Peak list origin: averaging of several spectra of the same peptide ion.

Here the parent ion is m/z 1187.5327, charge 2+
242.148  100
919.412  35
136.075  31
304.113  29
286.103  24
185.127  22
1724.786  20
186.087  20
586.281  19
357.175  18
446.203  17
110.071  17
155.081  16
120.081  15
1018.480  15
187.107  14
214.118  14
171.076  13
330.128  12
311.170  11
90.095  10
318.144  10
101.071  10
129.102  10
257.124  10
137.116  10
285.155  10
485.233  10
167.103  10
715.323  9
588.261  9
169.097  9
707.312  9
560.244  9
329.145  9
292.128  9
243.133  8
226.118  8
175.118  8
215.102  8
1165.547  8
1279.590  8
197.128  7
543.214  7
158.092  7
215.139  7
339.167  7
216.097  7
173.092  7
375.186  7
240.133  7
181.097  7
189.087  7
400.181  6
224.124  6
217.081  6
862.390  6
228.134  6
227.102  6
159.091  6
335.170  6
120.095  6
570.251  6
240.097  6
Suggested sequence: TSDVNAAPGYQNFVGFETGAN(+0.98)GR(+0.98)
Certainty: very weak, 25%
Next best: TSDVNAAPGYQN(+0.98)FVGFETGAN(+0.98)GR [very weak, 10%]; TSDVNAAPGYQ(+0.98)NFVGFETGAN(+0.98)GR [very weak, 10%]; TSDVNAAPGYQ(+0.98)N(+0.98)FVGFETGANGR [very weak, 5%]
Too few site-determining ions to place the modification firmly.
Assignments for the first candidate:
Q immonium: 101.07
F immonium: 120.08
Y immonium: 136.08
y1-H2O: 158.09
b2-H2O: 171.08
b2: 189.09
y2-NH3: 216.10
b3-H2O: 286.10
b3: 304.11
y6-NH3: 560.24
b6-H2O: 570.25
b6: 588.26

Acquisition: Sample origin: Escherichia coli. Spectra were acquired by HCD fragmentation.